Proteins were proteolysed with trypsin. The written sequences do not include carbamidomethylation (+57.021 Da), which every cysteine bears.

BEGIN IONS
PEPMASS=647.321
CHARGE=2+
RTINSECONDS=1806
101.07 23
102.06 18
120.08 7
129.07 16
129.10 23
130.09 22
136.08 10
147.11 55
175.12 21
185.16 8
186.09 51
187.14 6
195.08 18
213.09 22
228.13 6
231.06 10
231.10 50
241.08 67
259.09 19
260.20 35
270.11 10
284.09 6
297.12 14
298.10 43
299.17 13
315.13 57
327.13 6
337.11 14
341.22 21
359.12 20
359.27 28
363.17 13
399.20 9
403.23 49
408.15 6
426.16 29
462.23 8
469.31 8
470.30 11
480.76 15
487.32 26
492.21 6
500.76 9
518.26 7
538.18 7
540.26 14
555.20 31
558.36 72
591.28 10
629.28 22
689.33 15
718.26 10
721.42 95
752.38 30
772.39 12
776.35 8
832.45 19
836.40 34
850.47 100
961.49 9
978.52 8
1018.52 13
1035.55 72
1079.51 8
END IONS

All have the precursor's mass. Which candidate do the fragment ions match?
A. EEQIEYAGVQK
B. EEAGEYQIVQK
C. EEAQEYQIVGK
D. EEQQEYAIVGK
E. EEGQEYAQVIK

EEGQEYAQVIK (E).

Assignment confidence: confident
Fragment ions:
- imm(Q), 101.07
- a1, 102.06
- y1-H2O, 129.10
- y1-NH3, 130.09
- imm(Y), 136.08
- y1, 147.11
- internal GQ, 186.09
- internal QV, 228.13
- a2, 231.10
- b2-H2O, 241.08
- b2, 259.09
- y2, 260.20
- internal EGQ-H2O, 297.12
- b3-H2O, 298.10
- internal AQV, 299.17
- internal EGQ, 315.13
- internal QVI, 341.22
- y3, 359.27
- internal YAQ, 363.17
- b4-H2O, 426.16
- internal YAQV, 462.23
- y4-H2O, 469.31
- y4-NH3, 470.30
- y8-H2O^2, 480.76
- y4, 487.32
- b5-H2O, 555.20
- y5, 558.36
- b6-H2O, 718.26
- y6, 721.42
- y7-H2O, 832.45
- y7, 850.47
- y8, 978.52
- y9-NH3, 1018.52
- y9, 1035.55